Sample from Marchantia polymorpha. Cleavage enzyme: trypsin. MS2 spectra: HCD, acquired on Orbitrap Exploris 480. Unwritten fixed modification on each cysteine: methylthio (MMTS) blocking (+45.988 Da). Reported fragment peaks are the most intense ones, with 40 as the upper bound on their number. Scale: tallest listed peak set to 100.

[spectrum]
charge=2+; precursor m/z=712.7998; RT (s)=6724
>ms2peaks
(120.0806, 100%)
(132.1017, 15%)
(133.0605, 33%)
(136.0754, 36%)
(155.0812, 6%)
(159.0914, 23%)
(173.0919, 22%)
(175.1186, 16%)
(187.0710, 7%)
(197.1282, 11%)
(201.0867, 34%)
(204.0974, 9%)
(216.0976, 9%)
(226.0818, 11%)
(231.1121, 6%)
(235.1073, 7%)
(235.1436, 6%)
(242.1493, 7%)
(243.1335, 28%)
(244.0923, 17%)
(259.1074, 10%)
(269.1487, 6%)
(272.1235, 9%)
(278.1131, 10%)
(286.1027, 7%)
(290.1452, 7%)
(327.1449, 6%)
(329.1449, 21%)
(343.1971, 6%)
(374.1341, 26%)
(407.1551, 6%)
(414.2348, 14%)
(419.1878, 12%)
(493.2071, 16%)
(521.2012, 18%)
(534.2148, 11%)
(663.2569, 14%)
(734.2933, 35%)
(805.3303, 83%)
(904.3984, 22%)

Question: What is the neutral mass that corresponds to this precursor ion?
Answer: 1423.585 Da, found by subtracting 1.00728 from the m/z and multiplying the difference by 2.

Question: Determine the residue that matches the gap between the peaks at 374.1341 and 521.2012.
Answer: Gap 147.0671: phenylalanine (F), residue mass 147.0684.

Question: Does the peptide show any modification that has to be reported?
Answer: Yes. Present: cyclisation to pyroglutamate on the N-terminus.

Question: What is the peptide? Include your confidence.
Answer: (pyro)-QFDFVAAEDEDR (confidence 0.99)

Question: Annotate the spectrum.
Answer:
- imm(F), 120.0806
- int. AE-CO, 173.0919
- y1, 175.1186
- int. AE, 201.0867
- a2, 231.1121
- int. VAA, 242.1493
- b2, 259.1074
- int. AAE, 272.1235
- y2, 290.1452
- b3, 374.1341
- y3, 419.1878
- a4, 493.2071
- b4, 521.2012
- y4, 534.2148
- y5, 663.2569
- y6, 734.2933
- y7, 805.3303
- y8, 904.3984